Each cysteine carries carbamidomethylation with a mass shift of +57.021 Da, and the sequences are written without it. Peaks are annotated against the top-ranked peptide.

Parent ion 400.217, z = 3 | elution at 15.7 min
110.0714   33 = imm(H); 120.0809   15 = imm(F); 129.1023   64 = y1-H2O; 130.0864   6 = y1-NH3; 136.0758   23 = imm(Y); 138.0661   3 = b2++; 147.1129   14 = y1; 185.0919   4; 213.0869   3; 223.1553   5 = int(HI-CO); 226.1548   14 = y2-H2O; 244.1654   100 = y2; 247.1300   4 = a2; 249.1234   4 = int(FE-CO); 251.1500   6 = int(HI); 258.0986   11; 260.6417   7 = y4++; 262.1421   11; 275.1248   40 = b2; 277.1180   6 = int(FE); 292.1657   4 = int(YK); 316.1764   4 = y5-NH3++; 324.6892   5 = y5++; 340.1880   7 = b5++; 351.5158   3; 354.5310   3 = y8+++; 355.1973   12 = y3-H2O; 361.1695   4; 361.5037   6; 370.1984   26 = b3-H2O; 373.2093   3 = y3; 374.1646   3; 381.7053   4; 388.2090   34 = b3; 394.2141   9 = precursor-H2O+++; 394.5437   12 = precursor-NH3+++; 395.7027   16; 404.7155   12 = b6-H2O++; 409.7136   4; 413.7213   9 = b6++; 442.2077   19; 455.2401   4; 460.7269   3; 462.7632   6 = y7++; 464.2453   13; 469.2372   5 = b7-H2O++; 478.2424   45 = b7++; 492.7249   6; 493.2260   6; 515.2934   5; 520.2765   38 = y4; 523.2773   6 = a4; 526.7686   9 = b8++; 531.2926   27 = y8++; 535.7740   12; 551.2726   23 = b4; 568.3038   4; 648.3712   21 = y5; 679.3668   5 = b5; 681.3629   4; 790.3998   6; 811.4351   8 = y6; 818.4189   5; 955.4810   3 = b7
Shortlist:
1. HHIYKFEPK - 0.99
Formula: C58H83N15O13; Intensity explained: 81%; Backbone bonds with an ion: 8 of 8; Order not fixed by the main ion series: none

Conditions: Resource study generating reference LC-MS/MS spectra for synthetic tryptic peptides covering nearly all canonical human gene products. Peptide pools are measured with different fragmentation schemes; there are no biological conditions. Ions fragmented via HCD. Origin: chemical peptide synthesis.